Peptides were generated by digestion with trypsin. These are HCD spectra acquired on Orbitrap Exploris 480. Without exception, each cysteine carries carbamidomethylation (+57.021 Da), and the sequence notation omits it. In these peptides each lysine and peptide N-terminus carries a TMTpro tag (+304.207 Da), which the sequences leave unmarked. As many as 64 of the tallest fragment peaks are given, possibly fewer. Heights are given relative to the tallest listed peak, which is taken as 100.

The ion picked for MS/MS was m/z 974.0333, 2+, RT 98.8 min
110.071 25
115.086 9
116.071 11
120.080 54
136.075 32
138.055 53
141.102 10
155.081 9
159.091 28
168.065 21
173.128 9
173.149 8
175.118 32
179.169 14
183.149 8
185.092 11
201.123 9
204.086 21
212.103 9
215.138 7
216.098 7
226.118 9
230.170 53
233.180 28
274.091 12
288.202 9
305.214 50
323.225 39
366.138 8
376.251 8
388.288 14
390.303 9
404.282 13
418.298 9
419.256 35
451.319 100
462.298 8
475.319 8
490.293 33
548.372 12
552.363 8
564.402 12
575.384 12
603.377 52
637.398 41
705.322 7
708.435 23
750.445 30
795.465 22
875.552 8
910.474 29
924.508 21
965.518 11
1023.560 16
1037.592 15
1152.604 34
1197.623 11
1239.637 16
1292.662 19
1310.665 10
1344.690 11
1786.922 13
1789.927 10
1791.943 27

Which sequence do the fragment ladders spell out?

The precursor, m/z 974.0333 with charge state 2+, has neutral mass 1946.052 Da.

The y ions, taken from the C-terminus, build up from water plus a proton (19.018):
y1 451.319: +432.301 = K(+304.21)
y2 637.398: +186.079 = W
y3 708.435: +71.037 = A
y4 795.465: +87.030 = S
y5 924.508: +129.043 = E
y6 1037.592: +113.084 = L/I
y7 1197.623: +160.031 = C(+57.02)
y8 1344.690: +147.067 = F
Remaining mass between the last y ion and MH+: 602.37 = a gap that this step does not resolve

Start at 1.007 (a proton) and follow the b series from the N-terminus:
b1 419.256: +418.249 = N with the terminal +304.21
b2 490.293: +71.037 = A
b3 603.377: +113.084 = L/I
b4 750.445: +147.068 = F
b5 910.474: +160.029 = C(+57.02)
b6 1023.560: +113.086 = L/I
b7 1152.604: +129.044 = E
b8 1239.637: +87.033 = S
b9 1310.665: +71.028 = A
MH+ minus water minus the last b ion: 618.38 = perhaps K(+304.21) + W (order unknown)

NALFCLESAWK, calculated mass 1946.058 Da, is the peptide that was matched. The mass differences alone cannot distinguish L from I.

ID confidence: very high, 99%
Ion assignments: y1 = 451.319; y2 = 637.398; y3 = 708.435; y4 = 795.465; y5 = 924.508; y6 = 1037.592; y7 = 1197.623; y8 = 1344.690; b1 = 419.256; b2 = 490.293; b3 = 603.377; b4 = 750.445; b5 = 910.474; b6 = 1023.560; b7 = 1152.604; b8 = 1239.637; b9 = 1310.665; b9-H2O = 1292.662; a2 = 462.298; a3 = 575.384; parent-NH3++ = 965.518; immonium F = 120.080; immonium W = 159.091; intact tag = 305.214